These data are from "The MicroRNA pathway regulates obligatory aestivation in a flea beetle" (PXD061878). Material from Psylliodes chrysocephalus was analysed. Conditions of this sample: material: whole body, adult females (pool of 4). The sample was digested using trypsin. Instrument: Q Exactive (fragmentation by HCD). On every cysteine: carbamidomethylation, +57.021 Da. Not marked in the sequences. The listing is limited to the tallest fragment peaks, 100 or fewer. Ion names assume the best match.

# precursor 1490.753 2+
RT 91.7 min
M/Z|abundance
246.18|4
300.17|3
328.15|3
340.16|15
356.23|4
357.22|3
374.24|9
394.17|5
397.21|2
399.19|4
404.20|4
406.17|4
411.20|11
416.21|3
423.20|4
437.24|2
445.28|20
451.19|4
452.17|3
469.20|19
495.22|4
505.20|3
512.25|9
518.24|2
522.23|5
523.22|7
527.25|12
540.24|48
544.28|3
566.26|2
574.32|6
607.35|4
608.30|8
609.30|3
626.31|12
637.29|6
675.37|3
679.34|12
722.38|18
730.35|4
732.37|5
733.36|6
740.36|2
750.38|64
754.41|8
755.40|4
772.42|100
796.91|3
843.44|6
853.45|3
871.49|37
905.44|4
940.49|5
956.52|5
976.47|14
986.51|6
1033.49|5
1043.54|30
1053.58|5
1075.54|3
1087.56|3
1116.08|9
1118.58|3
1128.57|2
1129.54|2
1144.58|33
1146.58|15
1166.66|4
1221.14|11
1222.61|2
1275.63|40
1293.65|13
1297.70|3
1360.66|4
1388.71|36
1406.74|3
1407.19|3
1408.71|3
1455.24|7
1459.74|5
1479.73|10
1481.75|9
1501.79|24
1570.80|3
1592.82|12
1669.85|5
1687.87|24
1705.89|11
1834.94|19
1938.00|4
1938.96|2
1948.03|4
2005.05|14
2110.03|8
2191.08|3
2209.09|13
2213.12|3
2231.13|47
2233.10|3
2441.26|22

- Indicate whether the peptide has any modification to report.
  No modifications to list.

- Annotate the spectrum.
  y2 +VK 246.18 | y3 +Q 374.24 | y4 +A 445.28 | y5 +E 574.32 | y6 +T 675.37 | y7 +P 772.42 | y8 +V 871.49 | y9 +D 986.51 | y10 +G 1043.54 | y11 +T 1144.58 | y12 +M 1275.63 | y13 +L 1388.71 | y14 +L 1501.79 | y15 +W 1687.87 | y16 +F 1834.94 | y17 +L 1948.03 | y18 +G 2005.05 | y20 +PE 2231.13 | y20(2+) 1116.08 | y22 +PL 2441.26 | y22(2+) 1221.14 | y27(2+) 1455.24 | b5 411.20 | b6 +E 540.24 | b7 +P 637.29 | b8 +L 750.38 | b10 +PE 976.47 | b11 +G 1033.49 | b12 +L 1146.58 | b13 +F 1293.65 | b14 +W 1479.73 | b15 +L 1592.82 | b16 +L 1705.89 | b18 +MT 1938.00 | b20 +GD 2110.03 | b21 +V 2209.09 | y3-H2O 356.23 | y3-NH3 357.22 | y7-H2O 754.41 | y7-NH3 755.40 | y15-H2O 1669.85 | y20-H2O 2213.12 | b5-NH3 394.17 | b6-H2O 522.23 | b6-NH3 523.22 | b8-H2O 732.37 | b8-NH3 733.36 | b12-H2O 1128.57 | b21-H2O 2191.08 | a6 512.25 | a7 609.30 | a8 722.38 | a12 1118.58 | prec-H2O(2+) 1481.75 | internal PTE 328.15 | internal PGGQ 340.16 | internal LPEG 397.21 | internal PTEA 399.19 | internal EPLP 437.24 | internal PGGQE 469.20 | internal PTEAQ 527.25 | internal PEGLF 544.28 | internal PLPEGL 607.35 | internal PTEAQV 626.31

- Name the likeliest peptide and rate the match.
  APGGQEPLPEGLFWLLMTGDVPTEAQVK (confidence 90%)

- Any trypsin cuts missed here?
  No missed sites.

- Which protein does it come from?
  Citrate synthase (PSYICH_LOCUS8557, A0A9P0CYN4), residues 111 to 138.

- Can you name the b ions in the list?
  b5, b6, b7, b8, b10, b11, b12, b13, b14, b15, b16, b18, b20 and b21.

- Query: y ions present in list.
  y2, y3, y4, y5, y6, y7, y8, y9, y10, y11, y12, y13, y14, y15, y16, y17, y18, y20, y22 and y27.